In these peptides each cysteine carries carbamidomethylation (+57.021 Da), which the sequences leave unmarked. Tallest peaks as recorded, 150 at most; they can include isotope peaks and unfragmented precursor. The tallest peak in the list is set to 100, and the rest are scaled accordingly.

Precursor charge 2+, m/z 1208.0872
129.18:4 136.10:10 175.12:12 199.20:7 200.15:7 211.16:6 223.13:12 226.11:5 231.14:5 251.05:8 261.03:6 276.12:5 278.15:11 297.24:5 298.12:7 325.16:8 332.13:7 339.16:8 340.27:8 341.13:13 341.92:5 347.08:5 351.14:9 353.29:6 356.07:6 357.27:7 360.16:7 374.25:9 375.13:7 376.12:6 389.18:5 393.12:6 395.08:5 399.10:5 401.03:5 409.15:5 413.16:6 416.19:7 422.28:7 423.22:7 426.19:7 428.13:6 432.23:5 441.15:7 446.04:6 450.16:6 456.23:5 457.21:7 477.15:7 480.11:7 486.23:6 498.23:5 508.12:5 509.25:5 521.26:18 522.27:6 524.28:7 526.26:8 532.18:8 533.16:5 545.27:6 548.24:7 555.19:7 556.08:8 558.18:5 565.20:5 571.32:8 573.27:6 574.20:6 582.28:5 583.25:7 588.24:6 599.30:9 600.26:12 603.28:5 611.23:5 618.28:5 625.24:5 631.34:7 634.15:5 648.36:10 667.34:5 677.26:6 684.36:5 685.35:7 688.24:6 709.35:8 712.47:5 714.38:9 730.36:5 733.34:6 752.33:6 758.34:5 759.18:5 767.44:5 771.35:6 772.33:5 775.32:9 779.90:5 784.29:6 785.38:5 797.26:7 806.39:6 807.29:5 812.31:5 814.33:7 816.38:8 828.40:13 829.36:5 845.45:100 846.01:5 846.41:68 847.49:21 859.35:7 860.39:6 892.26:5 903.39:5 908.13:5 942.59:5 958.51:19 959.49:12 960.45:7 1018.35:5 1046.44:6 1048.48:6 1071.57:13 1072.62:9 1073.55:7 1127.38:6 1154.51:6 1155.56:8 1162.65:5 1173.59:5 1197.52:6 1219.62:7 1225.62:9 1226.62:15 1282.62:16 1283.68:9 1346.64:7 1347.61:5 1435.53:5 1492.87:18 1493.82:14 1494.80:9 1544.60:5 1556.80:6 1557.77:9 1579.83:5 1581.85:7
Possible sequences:
1. SYYNDESPLGAM[Oxidation]IIPNIFQAR 0.99
Mods: oxidation on M12; Monoisotopic mass: 2414.1576 Da; Error: +0.9 ppm; Measured neutral mass: 2414.160 Da; Order taken from the database: S1-Y2, Y3-S7, P8-L9, G10-A11, P15-I17, Q19-A20
Marked peaks:
- Imm-Y, 136.10
- y1, 175.12
- a2, 223.13
- b2, 251.05
- y3, 374.25
- y4, 521.26
- y4 M+1, 522.27
- b5-H2O, 625.24
- y7-NH3, 828.40
- y7-NH3 M+1, 829.36
- y7, 845.45
- b7, 859.35
- y8, 958.51
- y8 M+1, 959.49
- y9, 1071.57
- y9 M+1, 1072.62
- b11, 1197.52
- y12, 1346.64
- y12 M+1, 1347.61
- y14, 1556.80

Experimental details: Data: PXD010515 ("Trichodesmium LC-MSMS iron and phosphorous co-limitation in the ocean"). Material from Trichodesmium erythraeum IMS101 was analysed. The sample: strain: IMS101. Cleaved with trypsin. Analysis was carried out on Orbitrap Fusion. Fragments were measured at unit resolution, so match them within 0.5 m/z.